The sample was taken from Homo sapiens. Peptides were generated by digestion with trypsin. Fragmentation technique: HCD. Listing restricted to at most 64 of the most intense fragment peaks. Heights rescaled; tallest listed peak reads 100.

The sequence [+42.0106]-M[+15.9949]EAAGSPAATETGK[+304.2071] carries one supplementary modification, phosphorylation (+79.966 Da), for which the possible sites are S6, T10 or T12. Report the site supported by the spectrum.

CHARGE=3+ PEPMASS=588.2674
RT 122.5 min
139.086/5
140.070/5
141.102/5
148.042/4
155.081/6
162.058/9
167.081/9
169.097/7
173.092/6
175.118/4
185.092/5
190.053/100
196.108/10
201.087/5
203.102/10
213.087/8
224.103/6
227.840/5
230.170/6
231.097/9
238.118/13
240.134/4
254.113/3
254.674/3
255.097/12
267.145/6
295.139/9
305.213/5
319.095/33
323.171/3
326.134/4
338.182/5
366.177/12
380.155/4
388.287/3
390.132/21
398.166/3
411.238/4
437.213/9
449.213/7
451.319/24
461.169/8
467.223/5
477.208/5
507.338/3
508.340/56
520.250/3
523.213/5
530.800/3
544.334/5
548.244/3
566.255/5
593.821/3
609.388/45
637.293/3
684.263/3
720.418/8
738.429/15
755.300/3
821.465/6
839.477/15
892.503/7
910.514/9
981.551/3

Modified at S6: [+42.0106]-M[+15.9949]EAAGS[+79.9663]PAATETGK[+304.2071]. Placement on S6 fits y(5) at 839.477, y(6) at 910.514 and y(7) at 981.551; placement on T10 does not. Ion(s) y(3) at 609.388, y(4) at 738.429 and y(5) at 839.477: match for S6, no match for T12.

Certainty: 99%
Peaks accounted for:
ion	m/z
y(1)	451.319
y(2)	508.340
y(2)^2	254.674
y(3)	609.388
y(4)	738.429
y(5)	839.477
y(6)	910.514
y(7)	981.551
b(1)	190.053
b(2)	319.095
b(3)	390.132
b(4)	461.169
y(4)-H2O	720.418
y(5)-H2O	821.465
y(5)-H2O^2	411.238
y(6)-H2O	892.503
y(8)-H2O^2	530.800
b(2)-CH4SO	255.097
b(3)-CH4SO	326.134
b(7)-H3PO4	684.263
b(8)-H3PO4	755.300
a(1)	162.058
internal-PA-CO	141.102
internal-AT-H2O	155.081
internal-PA	169.097
internal-AT	173.092
internal-EA	201.087
internal-TE-CO	203.102
internal-TE-H2O	213.087
internal-TE	231.097
internal-PAA	240.134
cleaved tag	305.213